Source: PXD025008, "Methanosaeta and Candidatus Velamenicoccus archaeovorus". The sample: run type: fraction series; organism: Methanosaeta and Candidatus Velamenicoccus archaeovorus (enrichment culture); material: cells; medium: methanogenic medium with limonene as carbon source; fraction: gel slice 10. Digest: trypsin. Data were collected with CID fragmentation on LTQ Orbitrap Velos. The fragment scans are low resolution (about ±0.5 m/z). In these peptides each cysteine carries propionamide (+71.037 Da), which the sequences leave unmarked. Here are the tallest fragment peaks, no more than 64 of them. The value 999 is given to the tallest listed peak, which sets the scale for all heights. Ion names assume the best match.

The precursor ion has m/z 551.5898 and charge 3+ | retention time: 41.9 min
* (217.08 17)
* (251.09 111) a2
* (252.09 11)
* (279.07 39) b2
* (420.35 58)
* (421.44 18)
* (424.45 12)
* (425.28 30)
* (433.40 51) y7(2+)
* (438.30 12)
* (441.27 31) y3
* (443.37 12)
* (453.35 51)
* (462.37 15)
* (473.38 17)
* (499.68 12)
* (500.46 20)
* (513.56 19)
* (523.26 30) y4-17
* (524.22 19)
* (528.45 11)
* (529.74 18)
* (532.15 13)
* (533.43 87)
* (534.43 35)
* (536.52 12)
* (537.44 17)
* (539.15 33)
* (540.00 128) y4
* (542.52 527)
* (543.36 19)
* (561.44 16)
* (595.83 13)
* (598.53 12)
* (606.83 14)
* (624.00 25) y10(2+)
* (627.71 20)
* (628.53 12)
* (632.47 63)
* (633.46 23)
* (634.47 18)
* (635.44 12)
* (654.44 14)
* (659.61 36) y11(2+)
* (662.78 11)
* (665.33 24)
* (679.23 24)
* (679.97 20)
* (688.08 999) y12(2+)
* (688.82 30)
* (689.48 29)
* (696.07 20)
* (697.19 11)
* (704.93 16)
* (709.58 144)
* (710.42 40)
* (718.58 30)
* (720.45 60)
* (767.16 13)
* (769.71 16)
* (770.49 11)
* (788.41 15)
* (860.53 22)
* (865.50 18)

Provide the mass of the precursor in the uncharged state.
Neutral mass = 3 × (m/z − 1.00728) = 1651.748 Da.

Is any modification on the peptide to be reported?
No, there is none to report.

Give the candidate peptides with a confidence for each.
DYGAHPFPNNVMYK (0.99)

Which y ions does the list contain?
y3, y4, y7, y10, y11 and y12.

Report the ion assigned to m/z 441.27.
The ion observed at m/z 441.27 is y3. It represents the last 3 residues (MYK), charge 1+.

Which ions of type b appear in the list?
b2.